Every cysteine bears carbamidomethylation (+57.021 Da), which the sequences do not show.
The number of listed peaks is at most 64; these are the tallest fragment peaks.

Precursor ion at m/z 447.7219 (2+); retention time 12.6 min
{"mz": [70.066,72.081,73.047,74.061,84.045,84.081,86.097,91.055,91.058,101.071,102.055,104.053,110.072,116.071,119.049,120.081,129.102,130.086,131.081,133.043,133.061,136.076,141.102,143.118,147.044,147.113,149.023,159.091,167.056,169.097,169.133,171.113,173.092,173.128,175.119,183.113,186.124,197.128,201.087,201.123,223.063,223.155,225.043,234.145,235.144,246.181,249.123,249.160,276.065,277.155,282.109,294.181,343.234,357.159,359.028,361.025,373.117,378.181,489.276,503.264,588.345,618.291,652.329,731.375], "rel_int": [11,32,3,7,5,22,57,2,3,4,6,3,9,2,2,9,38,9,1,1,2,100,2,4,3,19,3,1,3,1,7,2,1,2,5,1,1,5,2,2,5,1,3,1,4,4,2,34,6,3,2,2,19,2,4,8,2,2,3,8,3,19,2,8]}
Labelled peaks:
  70.066 imm. P
  72.081 imm. V
  84.081 imm. K-NH3
  86.097 imm. L/I
  129.102 y1-H2O
  130.086 y1-NH3
  133.043 imm. C(cam)
  136.076 imm. Y
  147.113 y1
  169.133 int(PV-CO)
  197.128 int(PV)
  246.181 y2
  249.160 a2
  276.065 int(DC)
  277.155 b2
  343.234 y3
  357.159 int(CPV)
  373.117 int(DCP)
  503.264 y4
  618.291 y5
  731.375 y6
Suggested sequence: YIDCPVK, very strong
Mods: only the fixed ones | Chemical formula: C40H63N9O12S | Calculated mass: 893.4317 Da | Precursor error: -2.7 ppm | Matched intensity: 75% | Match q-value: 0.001 | Source protein: rRNA methylase (Cthe_0696, A3DDA2) | Residues: 88-94 | Species: Acetivibrio thermocellus | Measured neutral mass: 893.429 Da

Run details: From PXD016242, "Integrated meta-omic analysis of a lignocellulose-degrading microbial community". Sample conditions: organism: SEM1b microbial consortium (Ruminiclostridium thermocellum, Coprothermobacter proteolyticus, Methanothermobacter thermautotrophicus and others); material: cells from culture; medium: spruce cellulose medium; time: 13 h. Proteins were cut into peptides with trypsin. How were the spectra acquired? On Q Exactive, using HCD.